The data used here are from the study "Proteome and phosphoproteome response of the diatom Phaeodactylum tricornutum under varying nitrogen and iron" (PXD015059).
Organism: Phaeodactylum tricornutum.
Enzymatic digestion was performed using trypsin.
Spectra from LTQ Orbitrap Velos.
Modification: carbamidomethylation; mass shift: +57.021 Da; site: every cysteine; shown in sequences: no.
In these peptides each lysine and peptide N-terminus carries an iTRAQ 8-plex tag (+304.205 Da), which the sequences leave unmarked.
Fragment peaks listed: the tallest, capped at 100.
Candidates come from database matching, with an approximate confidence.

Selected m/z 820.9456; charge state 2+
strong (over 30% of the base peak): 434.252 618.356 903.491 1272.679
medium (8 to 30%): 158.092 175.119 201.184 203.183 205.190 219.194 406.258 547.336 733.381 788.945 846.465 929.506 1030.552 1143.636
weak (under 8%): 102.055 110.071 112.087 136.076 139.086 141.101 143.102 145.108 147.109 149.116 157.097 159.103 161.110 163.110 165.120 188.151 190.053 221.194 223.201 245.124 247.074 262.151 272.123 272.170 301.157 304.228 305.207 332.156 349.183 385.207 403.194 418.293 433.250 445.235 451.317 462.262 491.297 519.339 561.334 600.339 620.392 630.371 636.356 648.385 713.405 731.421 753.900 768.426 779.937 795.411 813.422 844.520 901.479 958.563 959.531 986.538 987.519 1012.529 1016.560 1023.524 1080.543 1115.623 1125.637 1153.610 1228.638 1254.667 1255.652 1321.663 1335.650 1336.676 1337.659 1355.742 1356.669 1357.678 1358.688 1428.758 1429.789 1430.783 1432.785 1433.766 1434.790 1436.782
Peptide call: EITM(+15.99)LDGVLSSR - 99%
Modified residues: oxidation on M4
Calculated monoisotopic mass: 1639.8758 Da
Precursor mass error: +0.5 ppm
Explained intensity: 56%
Bonds covered: 11 of 11
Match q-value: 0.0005
Species: Phaeodactylum tricornutum
Precursor neutral mass: 1639.877 Da
Fragment annotation:
102.06	imm(E)
112.09	imm(R-NH3)
157.10	int. GV
158.09	y1-NH3
175.12	y1
245.12	y2-NH3
262.15	y2
272.12	int. DGV
332.16	y3-NH3
349.18	y3
385.21	int. LDGV
406.26	a1
434.25	b1
445.24	y4-NH3
462.26	y4
519.34	a2
547.34	b2
561.33	y5
600.34	y6-H2O
618.36	y6
620.39	a3
630.37	b3-H2O
648.39	b3
731.42	b4-CH4SO
733.38	y7
788.95	precursor-CH4SO++
795.41	b4
846.47	y8
929.51	y9-CH4SO
959.53	b6-CH4SO
1023.52	b6
1030.55	y10-CH4SO
1080.54	b7
1115.62	b8-CH4SO
1143.64	y11-CH4SO